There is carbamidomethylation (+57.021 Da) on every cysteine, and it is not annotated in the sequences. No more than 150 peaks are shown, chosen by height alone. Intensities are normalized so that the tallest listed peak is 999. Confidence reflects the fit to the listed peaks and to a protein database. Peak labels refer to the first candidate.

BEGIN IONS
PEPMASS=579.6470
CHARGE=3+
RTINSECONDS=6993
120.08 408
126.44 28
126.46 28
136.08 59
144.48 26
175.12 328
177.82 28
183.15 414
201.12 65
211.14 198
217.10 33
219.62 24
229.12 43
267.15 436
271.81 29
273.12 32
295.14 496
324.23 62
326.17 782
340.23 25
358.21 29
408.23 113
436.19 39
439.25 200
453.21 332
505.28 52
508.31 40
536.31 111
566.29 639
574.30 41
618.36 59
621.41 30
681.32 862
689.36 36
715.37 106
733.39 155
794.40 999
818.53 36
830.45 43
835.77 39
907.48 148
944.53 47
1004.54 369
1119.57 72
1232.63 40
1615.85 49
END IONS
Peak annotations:
| m/z | ion |
|---|---|
| 175.12 | y1 |
| 453.21 | y3 |
| 566.29 | y4 |
| 681.32 | y5 |
| 794.40 | y6 |
| 907.48 | y7 |
| 1004.54 | y8 |
| 1119.57 | y9 |
| 295.14 | b2 |
| 408.23 | b3 |
| 505.28 | b4 |
| 618.36 | b5 |
| 733.39 | b6 |
| 830.45 | b7 |
| 273.12 | y2-NH3 |
| 436.19 | y3-NH3 |
| 715.37 | b6-H2O |
| 267.15 | a2 |
| 183.15 | int(LP-CO) |
| 201.12 | int(LD-CO) |
| 211.14 | int(LP) |
| 229.12 | int(LD) |
| 324.23 | int(LPL) |
| 326.17 | int(PLD) |
| 358.21 | int(FLP) |
| 439.25 | int(LPLD) |
| 536.31 | int(PLDPI) |
| 120.08 | imm F |
| 136.08 | imm Y |
Rank 1: FFLPLDPILDIYDR, probability 99%
Theoretical neutral mass: 1735.9185 Da
Precursor mass error: +0.4 ppm
Share of listed intensity explained: 93%
Protein match: TNT domain-containing protein (SMACR_01206, A0A8S8ZUK3)
Residues: 86-99
Precursor neutral mass: 1735.919 Da
Residues whose order the peaks leave open: Y12-D13

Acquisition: Sample source (organism): Sordaria macrospora. Conditions of this sample: strain: R19027 (wild type); genotype: wild type; genome: PRJNA391581; material: mycelium; time: 7 days; medium: BMM liquid medium; method: trypsin digestion, pH 8. Protein digestion was performed with trypsin.